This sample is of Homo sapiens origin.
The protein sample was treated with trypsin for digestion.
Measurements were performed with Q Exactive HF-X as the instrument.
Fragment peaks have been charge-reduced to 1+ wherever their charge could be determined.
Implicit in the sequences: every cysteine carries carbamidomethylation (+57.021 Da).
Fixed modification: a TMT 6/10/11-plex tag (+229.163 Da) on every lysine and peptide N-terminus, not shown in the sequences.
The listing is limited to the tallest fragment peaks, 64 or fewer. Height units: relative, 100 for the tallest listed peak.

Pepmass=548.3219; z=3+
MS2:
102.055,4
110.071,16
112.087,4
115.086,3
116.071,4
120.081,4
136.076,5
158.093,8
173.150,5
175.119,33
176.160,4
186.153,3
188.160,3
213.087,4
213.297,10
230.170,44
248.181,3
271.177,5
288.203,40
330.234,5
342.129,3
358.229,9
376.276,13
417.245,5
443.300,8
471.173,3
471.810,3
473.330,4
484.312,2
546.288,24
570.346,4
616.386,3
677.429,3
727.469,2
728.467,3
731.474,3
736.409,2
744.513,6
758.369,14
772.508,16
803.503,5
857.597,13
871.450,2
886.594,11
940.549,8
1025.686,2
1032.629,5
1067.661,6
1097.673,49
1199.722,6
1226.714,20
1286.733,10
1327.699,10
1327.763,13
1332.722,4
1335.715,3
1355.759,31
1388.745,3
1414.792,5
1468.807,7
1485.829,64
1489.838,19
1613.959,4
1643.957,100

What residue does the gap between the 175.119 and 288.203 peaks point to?
Spacing 113.084 -> leucine or isoleucine (L/I), residue mass 113.084.

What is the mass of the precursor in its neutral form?
Mass (neutral) 1641.944 Da, computed as (m/z − 1.00728) × 3.

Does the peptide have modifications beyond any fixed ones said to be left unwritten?
Nope.

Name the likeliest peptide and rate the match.
1. QGKIPDEELR	0.99

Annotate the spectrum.
175.119 is y1, 288.203 is y2, 417.245 is y3, 546.288 is y4, 758.369 is y6, 871.450 is y7, 358.229 is b1, 772.508 is b3, 443.300 is b4^2, 1097.673 is b6, 1226.714 is b7, 1355.759 is b8, 158.093 is y1-NH3, 271.177 is y2-NH3, 330.234 is a1, 744.513 is a3, 1327.763 is a8, 342.129 is internal PDE, 471.173 is internal PDEE, 102.055 is immonium E, 112.087 is immonium R-NH3, 230.170 is cleaved tag

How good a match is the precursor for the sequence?
m/z (calc) = 548.3225; error = -1.0 ppm.